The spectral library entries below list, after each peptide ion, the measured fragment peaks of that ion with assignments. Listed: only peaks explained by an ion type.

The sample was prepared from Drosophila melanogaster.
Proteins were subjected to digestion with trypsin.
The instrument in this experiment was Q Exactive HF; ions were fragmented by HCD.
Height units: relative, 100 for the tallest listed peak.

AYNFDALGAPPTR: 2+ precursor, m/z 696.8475
120.081 ... 37 "imm. F"
136.076 ... 61 "imm. Y"
143.118 ... 8 "int. LG-CO"
171.113 ... 13 "int. LG"
175.119 ... 41 "y1"
207.113 ... 56 "a2"
234.124 ... 17 "int. NF-CO"
235.108 ... 35 "b2"
262.119 ... 16 "int. NF"
278.113 ... 13 "int. YN"
296.161 ... 7 "int. PPT"
313.187 ... 7 "int. ALGA"
349.151 ... 19 "b3"
373.220 ... 7 "y3"
377.146 ... 11 "int. NFD"
453.246 ... 31 "y4-NH3"
470.273 ... 98 "y4"
541.309 ... 16 "y5"
598.331 ... 100 "y6"
711.415 ... 41 "y7"
782.453 ... 48 "y8"
897.479 ... 45 "y9"
1044.549 ... 24 "y10"
1158.592 ... 18 "y11"
Assignment confidence: 0.99

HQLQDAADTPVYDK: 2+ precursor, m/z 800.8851
101.071 ... 11 "imm. Q"
110.072 ... 100 "imm. H"
129.103 ... 30 "y1-H2O"
130.087 ... 18 "y1-NH3"
136.076 ... 26 "imm. Y"
147.113 ... 35 "y1"
169.133 ... 13 "int. PV-CO"
197.129 ... 24 "int. PV"
214.154 ... 8 "int. QL-CO"
242.149 ... 9 "int. QL"
244.093 ... 7 "int. QD"
248.115 ... 13 "b2-H2O"
249.098 ... 43 "b2-NH3"
262.140 ... 38 "y2"
266.125 ... 95 "b2"
361.198 ... 27 "b3-H2O"
379.209 ... 18 "b3"
425.203 ... 57 "y3"
475.220 ... 16 "int. PVYD"
490.723 ... 7 "b9++"
507.268 ... 10 "b4"
621.324 ... 54 "y5"
675.319 ... 9 "b6-H2O"
693.331 ... 13 "b6"
722.372 ... 26 "y6"
764.370 ... 14 "b7"
837.403 ... 14 "y7"
879.397 ... 20 "b8"
962.438 ... 15 "b9-H2O"
979.478 ... 9 "y9"
980.450 ... 31 "b9"
1094.503 ... 19 "y10"
1205.535 ... 9 "y11-NH3"
1222.559 ... 10 "y11"
1335.647 ... 27 "y12"
Assignment confidence: 0.99

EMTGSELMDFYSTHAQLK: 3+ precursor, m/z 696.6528
101.071 ... 15 "imm. Q"
102.055 ... 17 "a1"
104.053 ... 19 "imm. M"
110.072 ... 25 "imm. H"
120.081 ... 100 "imm. F"
129.102 ... 46 "y1-H2O"
130.086 ... 15 "y1-NH3"
136.076 ... 60 "imm. Y"
145.060 ... 7 "int. GS"
147.113 ... 26 "y1"
159.077 ... 10 "int. TG"
199.072 ... 9 "int. SE-H2O"
215.139 ... 11 "int. EL-CO"
217.082 ... 15 "int. SE"
233.095 ... 44 "a2"
243.080 ... 10 "b2-H2O"
243.133 ... 9 "int. EL"
247.075 ... 8 "int. MD"
251.102 ... 18 "int. YS"
260.197 ... 9 "y2"
261.091 ... 9 "b2"
330.165 ... 7 "int. SEL"
344.127 ... 8 "b3-H2O"
360.160 ... 7 "int. LMD"
459.293 ... 14 "y4"
596.353 ... 14 "y5"
605.294 ... 8 "y10++"
784.433 ... 28 "y7"
947.491 ... 19 "y8"
1094.565 ... 11 "y9"
1209.594 ... 19 "y10"
1340.628 ... 13 "y11"
Assignment confidence: 0.99

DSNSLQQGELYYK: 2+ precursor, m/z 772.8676
101.071 ... 18 "imm. Q"
129.102 ... 41 "y1-H2O"
130.086 ... 24 "y1-NH3"
136.076 ... 44 "imm. Y"
147.113 ... 64 "y1"
173.129 ... 16 "int. SL-CO"
174.087 ... 12 "int. SN-CO"
175.071 ... 30 "a2"
184.072 ... 30 "int. SN-H2O"
185.056 ... 16 "b2-H2O"
187.071 ... 19 "int. GE"
201.123 ... 10 "int. SL"
202.082 ... 45 "int. SN"
203.066 ... 43 "b2"
257.125 ... 13 "int. QQ"
289.114 ... 14 "a3"
292.166 ... 12 "y2-H2O"
297.120 ... 10 "int. QGE-H2O"
299.099 ... 30 "b3-H2O"
300.156 ... 27 "int. GEL"
310.176 ... 100 "y2"
315.130 ... 11 "int. QGE"
315.167 ... 14 "int. NSL"
317.109 ... 25 "b3"
386.131 ... 91 "b4-H2O"
404.141 ... 58 "b4"
428.214 ... 11 "int. QGEL"
463.219 ... 11 "int. GELY"
473.242 ... 64 "y3"
499.215 ... 19 "b5-H2O"
586.323 ... 48 "y4"
715.366 ... 12 "y5"
882.433 ... 16 "y7-H2O"
883.421 ... 47 "y7-NH3"
900.447 ... 41 "y7"
1010.497 ... 23 "y8-H2O"
1011.482 ... 79 "y8-NH3"
1028.505 ... 49 "y8"
1141.589 ... 36 "y9"
1228.623 ... 24 "y10"
Assignment confidence: 0.99

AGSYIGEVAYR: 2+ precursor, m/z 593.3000
101.071 ... 10 "a2"
102.055 ... 19 "imm. E"
129.066 ... 7 "b2"
136.076 ... 62 "imm. Y"
158.092 ... 6 "y1-NH3"
175.119 ... 44 "y1"
198.087 ... 8 "b3-H2O"
216.098 ... 16 "b3"
286.139 ... 9 "int. GEV"
321.155 ... 6 "y2-NH3"
351.166 ... 15 "a4"
357.177 ... 5 "int. GEVA"
379.163 ... 5 "b4"
409.219 ... 9 "y3"
508.290 ... 18 "y4"
637.330 ... 9 "y5"
694.352 ... 100 "y6"
807.436 ... 47 "y7"
970.500 ... 9 "y8"
Assignment confidence: 0.99

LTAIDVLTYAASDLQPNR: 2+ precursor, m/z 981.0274
101.071 ... 11 "imm. Q"
136.075 ... 25 "imm. Y"
173.091 ... 12 "int. TA"
175.118 ... 24 "y1"
187.144 ... 10 "a2"
197.128 ... 45 "b2-H2O"
212.102 ... 14 "int. PN"
213.158 ... 7 "int. VL"
215.138 ... 24 "b2"
229.117 ... 7 "int. ID"
242.149 ... 7 "int. LQ"
268.165 ... 75 "b3-H2O"
286.175 ... 28 "b3"
300.154 ... 29 "int. AID"
328.187 ... 18 "int. IDV"
371.264 ... 12 "a4"
386.213 ... 82 "y3"
399.222 ... 8 "int. AIDV"
399.259 ... 9 "b4"
401.202 ... 24 "int. TAID"
595.342 ... 19 "b6-H2O"
613.355 ... 23 "b6"
627.356 ... 76 "y5"
742.385 ... 17 "y6"
829.412 ... 46 "y7"
900.451 ... 59 "y8"
971.487 ... 85 "y9"
1134.550 ... 73 "y10"
1235.597 ... 100 "y11"
1348.681 ... 79 "y12"
1447.764 ... 20 "b14"
1562.773 ... 36 "y14"
1563.783 ... 38 "y14 isotope"
Assignment confidence: 0.99